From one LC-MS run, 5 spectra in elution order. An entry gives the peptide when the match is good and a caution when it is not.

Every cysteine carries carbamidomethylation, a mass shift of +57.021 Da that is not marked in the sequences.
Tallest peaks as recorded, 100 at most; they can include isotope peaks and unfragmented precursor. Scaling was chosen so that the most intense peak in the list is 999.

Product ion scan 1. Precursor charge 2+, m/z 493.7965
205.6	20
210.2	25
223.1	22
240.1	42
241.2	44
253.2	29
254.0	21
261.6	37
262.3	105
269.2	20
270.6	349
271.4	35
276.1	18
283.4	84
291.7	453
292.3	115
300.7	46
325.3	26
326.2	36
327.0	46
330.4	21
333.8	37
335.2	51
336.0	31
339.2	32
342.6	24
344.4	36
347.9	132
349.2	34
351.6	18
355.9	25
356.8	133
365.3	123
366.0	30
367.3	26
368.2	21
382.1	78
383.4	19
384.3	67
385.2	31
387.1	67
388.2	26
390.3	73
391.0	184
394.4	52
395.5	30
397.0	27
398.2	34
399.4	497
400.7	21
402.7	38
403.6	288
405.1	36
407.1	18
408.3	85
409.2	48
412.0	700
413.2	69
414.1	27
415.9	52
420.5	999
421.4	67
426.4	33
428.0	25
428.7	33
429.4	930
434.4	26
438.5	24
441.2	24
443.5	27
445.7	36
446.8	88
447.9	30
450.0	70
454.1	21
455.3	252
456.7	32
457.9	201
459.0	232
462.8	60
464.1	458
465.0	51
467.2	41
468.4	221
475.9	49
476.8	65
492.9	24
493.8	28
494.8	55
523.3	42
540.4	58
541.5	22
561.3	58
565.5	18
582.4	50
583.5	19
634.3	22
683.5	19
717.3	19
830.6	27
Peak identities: none made
Potential peptides: no peptide assigned

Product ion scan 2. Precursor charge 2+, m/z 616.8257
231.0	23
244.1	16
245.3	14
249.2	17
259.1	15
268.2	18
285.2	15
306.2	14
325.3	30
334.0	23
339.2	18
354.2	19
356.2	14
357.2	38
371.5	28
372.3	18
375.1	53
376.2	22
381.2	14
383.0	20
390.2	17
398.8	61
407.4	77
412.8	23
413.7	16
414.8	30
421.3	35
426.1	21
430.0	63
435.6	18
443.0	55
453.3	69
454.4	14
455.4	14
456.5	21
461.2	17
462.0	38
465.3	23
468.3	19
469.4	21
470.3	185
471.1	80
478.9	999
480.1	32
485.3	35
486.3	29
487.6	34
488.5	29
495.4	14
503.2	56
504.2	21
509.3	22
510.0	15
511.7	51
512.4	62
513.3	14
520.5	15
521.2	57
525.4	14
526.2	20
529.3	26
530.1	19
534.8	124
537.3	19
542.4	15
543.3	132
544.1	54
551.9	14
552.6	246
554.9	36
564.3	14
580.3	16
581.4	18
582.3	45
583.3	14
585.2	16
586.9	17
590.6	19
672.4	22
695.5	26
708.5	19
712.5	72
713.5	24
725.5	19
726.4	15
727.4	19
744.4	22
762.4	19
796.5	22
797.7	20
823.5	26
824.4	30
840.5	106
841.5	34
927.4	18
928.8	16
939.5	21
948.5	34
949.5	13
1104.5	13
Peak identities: none made
Potential peptides: unknown

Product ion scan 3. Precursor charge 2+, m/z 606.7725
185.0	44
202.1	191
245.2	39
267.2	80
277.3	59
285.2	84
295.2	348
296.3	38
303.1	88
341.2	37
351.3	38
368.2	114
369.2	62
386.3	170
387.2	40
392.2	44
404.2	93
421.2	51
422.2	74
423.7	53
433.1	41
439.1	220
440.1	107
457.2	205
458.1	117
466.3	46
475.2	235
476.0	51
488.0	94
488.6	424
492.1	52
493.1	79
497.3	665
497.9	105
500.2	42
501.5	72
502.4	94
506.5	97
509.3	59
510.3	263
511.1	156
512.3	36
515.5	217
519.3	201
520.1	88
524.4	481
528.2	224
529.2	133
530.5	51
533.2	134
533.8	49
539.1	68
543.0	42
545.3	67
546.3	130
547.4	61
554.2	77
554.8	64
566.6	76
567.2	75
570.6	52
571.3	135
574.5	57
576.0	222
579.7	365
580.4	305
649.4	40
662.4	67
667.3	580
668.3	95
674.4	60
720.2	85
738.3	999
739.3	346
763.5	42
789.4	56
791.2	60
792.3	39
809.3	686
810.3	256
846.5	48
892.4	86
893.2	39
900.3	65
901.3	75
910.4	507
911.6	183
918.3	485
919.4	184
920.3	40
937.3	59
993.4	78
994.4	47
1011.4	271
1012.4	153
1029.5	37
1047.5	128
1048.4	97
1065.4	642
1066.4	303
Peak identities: none made
Potential peptides: unknown

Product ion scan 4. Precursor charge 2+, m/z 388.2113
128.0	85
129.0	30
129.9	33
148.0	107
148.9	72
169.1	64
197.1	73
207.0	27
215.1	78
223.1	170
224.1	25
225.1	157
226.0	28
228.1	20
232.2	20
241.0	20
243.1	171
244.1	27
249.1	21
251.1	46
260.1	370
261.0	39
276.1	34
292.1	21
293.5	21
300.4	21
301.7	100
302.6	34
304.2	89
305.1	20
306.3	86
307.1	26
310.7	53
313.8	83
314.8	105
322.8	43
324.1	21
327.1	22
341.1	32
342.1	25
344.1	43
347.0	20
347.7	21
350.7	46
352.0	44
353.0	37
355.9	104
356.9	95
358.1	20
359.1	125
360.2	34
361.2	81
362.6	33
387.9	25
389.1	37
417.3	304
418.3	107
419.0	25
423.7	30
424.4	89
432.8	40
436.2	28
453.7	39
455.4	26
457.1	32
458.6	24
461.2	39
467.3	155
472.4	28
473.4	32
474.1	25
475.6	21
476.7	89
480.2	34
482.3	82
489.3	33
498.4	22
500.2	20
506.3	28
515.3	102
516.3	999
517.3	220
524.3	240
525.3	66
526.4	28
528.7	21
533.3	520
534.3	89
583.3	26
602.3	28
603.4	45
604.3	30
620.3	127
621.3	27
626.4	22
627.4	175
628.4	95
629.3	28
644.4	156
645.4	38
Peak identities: none made
Potential peptides: unidentified

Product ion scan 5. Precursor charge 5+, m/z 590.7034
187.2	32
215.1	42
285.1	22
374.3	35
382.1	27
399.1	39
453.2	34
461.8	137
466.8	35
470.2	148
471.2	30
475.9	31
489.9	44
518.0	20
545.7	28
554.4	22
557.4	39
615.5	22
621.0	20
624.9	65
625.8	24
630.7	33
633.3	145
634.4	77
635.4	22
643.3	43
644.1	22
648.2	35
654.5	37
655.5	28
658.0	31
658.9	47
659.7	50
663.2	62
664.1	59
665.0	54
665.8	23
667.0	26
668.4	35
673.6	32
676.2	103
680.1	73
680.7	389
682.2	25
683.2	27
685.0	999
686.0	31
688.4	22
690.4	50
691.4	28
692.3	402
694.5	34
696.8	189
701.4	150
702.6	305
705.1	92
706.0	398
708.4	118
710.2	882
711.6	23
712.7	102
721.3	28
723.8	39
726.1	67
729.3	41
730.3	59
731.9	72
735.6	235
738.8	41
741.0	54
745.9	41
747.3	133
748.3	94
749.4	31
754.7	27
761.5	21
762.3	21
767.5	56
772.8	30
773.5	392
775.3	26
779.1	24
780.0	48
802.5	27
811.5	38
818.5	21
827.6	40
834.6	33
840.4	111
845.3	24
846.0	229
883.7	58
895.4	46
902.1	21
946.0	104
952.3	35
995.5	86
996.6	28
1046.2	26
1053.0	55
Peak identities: {"285.1": "y2", "399.1": "y3", "470.2": "y4", "633.3": "y5", "747.3": "y6", "706.0": "y12^2", "846.0": "y22^3", "215.1": "b2", "615.5": "b6", "471.2": "y4 iso1", "634.4": "y5 iso1"}
Potential peptides: {"ITSLSLVKDQNDKPRGFGFVNYANHE": "99%"}

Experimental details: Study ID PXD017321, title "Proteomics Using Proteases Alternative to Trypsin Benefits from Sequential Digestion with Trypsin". Species sampled: Schizosaccharomyces pombe OY26. Cells lysed in RIPA with protease inhibitors, short in-gel run on 4-12% Bis-Tris gel, reduction/alkylation, in-gel digestion (AspN or GluC, 16 h), C18 StageTip desalting; nanoLC C18 110 min gradient, Orbitrap Elite, top-20 CID in ion trap. Conditions of this sample: strain: oy26; material: whole cell lysate; extract: in-gel digest with GluC. Proteins were cut into peptides with Glu-C. Recorded with CID fragmentation (instrument: LTQ Orbitrap Elite). Expect fragment mass errors of up to 0.5 m/z.